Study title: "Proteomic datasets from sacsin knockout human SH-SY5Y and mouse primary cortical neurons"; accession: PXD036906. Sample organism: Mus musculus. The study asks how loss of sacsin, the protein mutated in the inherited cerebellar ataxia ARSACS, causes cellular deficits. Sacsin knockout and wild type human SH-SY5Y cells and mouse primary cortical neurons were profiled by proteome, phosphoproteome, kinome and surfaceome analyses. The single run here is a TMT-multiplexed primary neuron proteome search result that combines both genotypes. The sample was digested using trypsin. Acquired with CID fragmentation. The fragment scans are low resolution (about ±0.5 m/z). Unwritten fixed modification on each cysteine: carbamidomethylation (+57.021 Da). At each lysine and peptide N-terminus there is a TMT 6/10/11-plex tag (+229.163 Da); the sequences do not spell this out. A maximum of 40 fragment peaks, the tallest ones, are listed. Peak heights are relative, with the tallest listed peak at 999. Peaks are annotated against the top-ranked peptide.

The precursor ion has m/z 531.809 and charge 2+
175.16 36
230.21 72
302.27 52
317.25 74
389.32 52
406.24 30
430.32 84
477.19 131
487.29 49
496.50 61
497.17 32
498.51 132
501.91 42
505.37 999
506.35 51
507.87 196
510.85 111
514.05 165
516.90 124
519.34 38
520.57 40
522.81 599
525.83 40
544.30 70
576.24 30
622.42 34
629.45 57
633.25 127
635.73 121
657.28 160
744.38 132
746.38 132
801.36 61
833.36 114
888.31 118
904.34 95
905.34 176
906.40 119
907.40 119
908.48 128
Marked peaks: 522.81 [parent-H2O++], 657.28 [b5+], 746.38 [y8+], 744.38 [b6+], 633.25 [y7+], 888.31 [b8+], 430.32 [b2+], 544.30 [b4+], 801.36 [b7+], 629.45 [a5+], 487.29 [b3+], 519.34 [y5+], 175.16 [y1+], 576.24 [y6+], 406.24 [y4+]
What it could be:
1. SLGGLSGSR: 99%
Calculated mass: 1061.6032 Da
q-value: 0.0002
Protein match: RUN domain-containing protein 3B (Rundc3b, Q6PDC0)
Species: Mus musculus
Observed mass: 1061.603 Da
Residues the ladder does not order: none